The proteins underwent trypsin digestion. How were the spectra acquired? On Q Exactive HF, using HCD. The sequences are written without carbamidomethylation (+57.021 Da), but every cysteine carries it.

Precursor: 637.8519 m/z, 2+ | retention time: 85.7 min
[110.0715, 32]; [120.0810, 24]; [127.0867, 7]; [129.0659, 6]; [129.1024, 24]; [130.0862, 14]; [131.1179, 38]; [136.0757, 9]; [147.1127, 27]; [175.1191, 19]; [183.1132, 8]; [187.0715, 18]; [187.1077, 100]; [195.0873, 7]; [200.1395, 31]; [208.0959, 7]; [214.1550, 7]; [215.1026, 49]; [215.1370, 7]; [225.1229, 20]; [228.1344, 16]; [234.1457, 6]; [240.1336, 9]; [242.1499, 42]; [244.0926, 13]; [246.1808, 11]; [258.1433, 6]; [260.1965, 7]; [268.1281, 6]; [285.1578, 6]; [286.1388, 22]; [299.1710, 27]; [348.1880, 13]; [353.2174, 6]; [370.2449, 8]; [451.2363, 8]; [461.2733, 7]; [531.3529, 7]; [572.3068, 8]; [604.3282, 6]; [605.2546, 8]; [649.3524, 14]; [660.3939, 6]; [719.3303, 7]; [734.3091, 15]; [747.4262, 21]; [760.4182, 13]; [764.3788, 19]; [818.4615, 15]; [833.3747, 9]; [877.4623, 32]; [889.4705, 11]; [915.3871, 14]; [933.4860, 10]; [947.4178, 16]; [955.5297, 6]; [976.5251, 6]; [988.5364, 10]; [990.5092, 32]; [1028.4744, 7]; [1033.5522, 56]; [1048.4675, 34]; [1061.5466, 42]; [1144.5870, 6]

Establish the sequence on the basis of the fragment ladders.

With m/z 637.8519 and charge 2+, the precursor has a neutral mass of 1273.689 Da.

y series, C-terminal residue first, counted from water plus a proton (19.018):
y1 147.1127: +128.0949 = K
y2 234.1457: +87.0330 = S
y3 348.1880: +114.0423 = N
y4 461.2733: +113.0853 = L/I
y6 649.3524: +188.0791 = possibly G + M, or S + T (order not shown)
y7 764.3788: +115.0264 = D
y8 877.4623: +113.0835 = L/I
y9 976.5251: +99.0628 = V
y10 1033.5522: +57.0271 = G
What is left from the last y ion to MH+: 241.14 = possibly L/I + Q (order not shown)

From the N-terminus, the b series, with one proton (1.007) as its origin:
b2 242.1499: +241.1426 = possibly L/I + Q (order not shown)
b3 299.1710: +57.0211 = G

These singly charged ions give only part of the sequence: [gap 241.1426]GVLD[gap 188.0791]LNSK. I and L are not distinguished.

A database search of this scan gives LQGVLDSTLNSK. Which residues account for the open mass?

- LQ: calculated 241.143, observed 241.1426
- ST: calculated 188.080, observed 188.0791
Total: 1273.688 Da calculated, 1273.689 Da from the precursor.

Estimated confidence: high, 99%
Marked peaks: 1033.55 (y10), 242.15 (b2), 877.46 (y8), 299.17 (b3), 147.11 (y1), 129.10 (y1-18), 225.12 (b2-17), 764.38 (y7), 649.35 (y6), 130.09 (y1-17), 348.19 (y3), 572.31 (y11-18^2+), 214.16 (a2), 461.27 (y4), 1144.59 (y11-17), 976.53 (y9), 234.15 (y2), 285.16 (int QGV)
Likely also present: DVAGDASESALLK [z=2] - 215.10 (b2), 260.20 (y2), 286.14 (b3), 531.35 (y5), 660.39 (y6), 747.43 (y7), 818.46 (y8), 933.49 (y9), 990.51 (y10), 1061.55 (y11)